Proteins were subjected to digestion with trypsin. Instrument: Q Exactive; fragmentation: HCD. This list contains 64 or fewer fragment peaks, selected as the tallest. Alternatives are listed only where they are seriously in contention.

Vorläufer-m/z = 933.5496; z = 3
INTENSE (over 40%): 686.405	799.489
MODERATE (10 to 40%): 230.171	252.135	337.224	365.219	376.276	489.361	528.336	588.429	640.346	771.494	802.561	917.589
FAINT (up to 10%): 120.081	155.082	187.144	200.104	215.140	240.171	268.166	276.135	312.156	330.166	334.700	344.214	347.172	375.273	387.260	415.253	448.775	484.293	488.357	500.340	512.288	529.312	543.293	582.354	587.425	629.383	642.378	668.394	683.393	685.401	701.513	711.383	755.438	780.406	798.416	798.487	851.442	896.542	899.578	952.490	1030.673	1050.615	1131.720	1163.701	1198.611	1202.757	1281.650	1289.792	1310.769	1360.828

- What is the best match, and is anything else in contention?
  {"[TMT6plex]-NALTGLPPGLFQASATLDTLVLK[TMT6plex]": 0.99}

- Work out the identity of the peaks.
  m/z 120.081: immonium F
m/z 155.082: int(PG)
m/z 187.144: int(LT-CO)
m/z 200.104: int(QA)
m/z 215.140: int(LT)
m/z 230.171: whole tag
m/z 252.135: int(PPG)
m/z 268.166: int(GLP)
m/z 276.135: int(FQ)
m/z 312.156: int(TLD-H2O)
m/z 330.166: int(TLD)
m/z 344.214: b1
m/z 347.172: int(FQA)
m/z 365.219: int(GLPP)
m/z 376.276: y1
m/z 387.260: a2
m/z 415.253: b2
m/z 489.361: y2
m/z 500.340: a3
m/z 512.288: int(PPGLF)
m/z 528.336: b3
m/z 543.293: int(PGLFQ)
m/z 588.429: y3
m/z 629.383: b4
m/z 640.346: int(PPGLFQ)
m/z 668.394: b5-H2O
m/z 686.405: b5
m/z 701.513: y4
m/z 771.494: a6
m/z 799.489: b6
m/z 802.561: y5
m/z 896.542: b7
m/z 899.578: y6-H2O
m/z 917.589: y6
m/z 1030.673: y7
m/z 1050.615: b9
m/z 1131.720: y8
m/z 1163.701: b10
m/z 1202.757: y9
m/z 1289.792: y10
m/z 1310.769: b11
m/z 1360.828: y11